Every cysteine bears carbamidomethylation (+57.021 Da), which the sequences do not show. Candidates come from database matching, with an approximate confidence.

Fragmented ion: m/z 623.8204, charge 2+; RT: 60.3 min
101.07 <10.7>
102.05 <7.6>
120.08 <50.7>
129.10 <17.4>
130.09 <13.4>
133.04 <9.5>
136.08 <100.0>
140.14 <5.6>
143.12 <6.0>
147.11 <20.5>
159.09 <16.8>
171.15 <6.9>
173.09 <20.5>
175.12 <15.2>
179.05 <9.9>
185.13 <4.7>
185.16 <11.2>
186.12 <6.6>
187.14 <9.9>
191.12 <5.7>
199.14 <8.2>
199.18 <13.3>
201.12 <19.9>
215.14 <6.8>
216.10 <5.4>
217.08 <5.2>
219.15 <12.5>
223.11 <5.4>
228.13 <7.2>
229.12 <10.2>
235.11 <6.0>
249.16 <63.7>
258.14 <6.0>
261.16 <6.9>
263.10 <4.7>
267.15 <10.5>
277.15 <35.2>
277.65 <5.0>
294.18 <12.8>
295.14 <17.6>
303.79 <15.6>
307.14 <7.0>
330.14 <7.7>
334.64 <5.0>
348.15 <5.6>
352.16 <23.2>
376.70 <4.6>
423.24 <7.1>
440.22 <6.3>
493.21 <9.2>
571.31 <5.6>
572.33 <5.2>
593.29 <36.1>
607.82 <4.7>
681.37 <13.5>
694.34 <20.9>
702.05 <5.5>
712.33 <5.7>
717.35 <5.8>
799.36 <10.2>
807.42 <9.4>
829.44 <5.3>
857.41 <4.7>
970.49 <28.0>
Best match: YLYLTPSDFK
How sure: secure, 99%
Calculated mass: 1245.6281 Da | From protein: Acetyl-CoA carboxylase-like (LOC116308041, A0A6P8J2P2) | Position in protein: 1209-1218 | Measured neutral mass: 1245.626 Da | Order not fixed by the main ion series: Y1-L2, P6-D8
Fragment annotation: 120.08 -> immonium F, 129.10 -> y1-H2O, 130.09 -> y1-NH3, 136.08 -> immonium Y, 147.11 -> y1, 187.14 -> int(LT-CO), 215.14 -> int(LT), 235.11 -> int(DF-CO), 249.16 -> a2, 263.10 -> int(DF), 277.15 -> b2, 294.18 -> y2, 440.22 -> b3, 593.29 -> y5, 694.34 -> y6, 807.42 -> y7, 970.49 -> y8

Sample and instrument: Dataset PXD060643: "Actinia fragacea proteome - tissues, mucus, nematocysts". Taxonomy: Actinia fragacea. The protein sample was treated with trypsin for digestion. Mass spectrometer used: Q Exactive HF.